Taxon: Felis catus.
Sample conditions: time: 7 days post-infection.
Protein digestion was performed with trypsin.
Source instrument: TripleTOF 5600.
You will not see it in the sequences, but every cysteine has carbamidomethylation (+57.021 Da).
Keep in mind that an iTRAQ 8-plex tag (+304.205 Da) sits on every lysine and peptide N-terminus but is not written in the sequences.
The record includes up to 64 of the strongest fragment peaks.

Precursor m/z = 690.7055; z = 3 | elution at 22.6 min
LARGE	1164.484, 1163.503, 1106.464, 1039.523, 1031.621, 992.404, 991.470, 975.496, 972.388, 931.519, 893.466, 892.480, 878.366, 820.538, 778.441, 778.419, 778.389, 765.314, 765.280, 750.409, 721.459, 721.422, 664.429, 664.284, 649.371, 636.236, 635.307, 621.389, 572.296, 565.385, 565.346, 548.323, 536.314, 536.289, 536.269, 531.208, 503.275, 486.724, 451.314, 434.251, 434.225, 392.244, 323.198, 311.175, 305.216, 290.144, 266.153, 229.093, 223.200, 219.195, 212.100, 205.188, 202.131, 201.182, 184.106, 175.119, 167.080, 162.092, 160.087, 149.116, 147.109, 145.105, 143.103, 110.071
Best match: SGSLENM(ox)PNVGVNK
Estimated confidence: 99%
Other possibilities: none
PTMs: oxidation on M7
Formula: C73[13C]14H148N24[15N]2O29S
Error: -4.3 ppm
Cleavages seen: 9 of 13
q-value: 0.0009
Order not shown by the fragments: G2-S3, P8-V10, V12-N13
Explained peaks:
| m/z | ion |
|---|---|
| 392.244 | b1 |
| 451.314 | y1 |
| 536.289 | b3 |
| 621.389 | a4 |
| 649.371 | b4 |
| 664.429 | y3 |
| 721.459 | y4 |
| 778.419 | b5 |
| 892.480 | b6 |
| 1031.621 | y7 |
| 1039.523 | b7 |